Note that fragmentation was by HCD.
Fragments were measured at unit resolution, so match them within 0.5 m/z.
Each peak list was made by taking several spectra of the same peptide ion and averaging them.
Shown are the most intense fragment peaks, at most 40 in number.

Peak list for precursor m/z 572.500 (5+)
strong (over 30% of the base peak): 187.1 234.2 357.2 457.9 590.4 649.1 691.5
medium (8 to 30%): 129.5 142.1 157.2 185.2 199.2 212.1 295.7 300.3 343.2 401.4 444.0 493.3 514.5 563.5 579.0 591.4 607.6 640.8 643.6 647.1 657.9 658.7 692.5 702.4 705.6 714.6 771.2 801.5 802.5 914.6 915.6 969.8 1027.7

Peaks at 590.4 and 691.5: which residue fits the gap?
The step is 101.1; threonine (T) has residue mass 101.0 and matches it.

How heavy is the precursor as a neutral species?
The expression (m/z − 1.00728) × 5 evaluates to 2857.464 Da.

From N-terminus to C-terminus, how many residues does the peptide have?
26 amino acid residues.

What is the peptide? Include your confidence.
ALNEHHVLLEGTLLK(ac)PNM(ox)VTPGSDSK
Confidence: 0.99
Alternative assignments: none found

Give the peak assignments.
157.2,a2
185.2,b2
234.2,y2
295.7,y6^2+
401.4,b7^2+
457.9,b8^2+
493.3,y5
514.5,b9^2+ or b14^3+
579.0,b10^2+
590.4,y6
591.4,y6 isotope
607.6,b11^2+
649.1,y18^3+ or b12-18^2+
657.9,b12^2+
691.5,y7
692.5,y7 isotope
702.4,b6
705.6,b13-18^2+
714.6,b13^2+
771.2,b14^2+
801.5,b7
802.5,b7 isotope
914.6,b8
915.6,b8 isotope
1027.7,b9

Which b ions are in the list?
b2, b6, b7, b8, b9, b10, b11, b12, b13 and b14.

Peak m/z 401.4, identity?
The ion at m/z 401.4 is b7^2+, corresponding to the first 7 residues (ALNEHHV), charge 2+.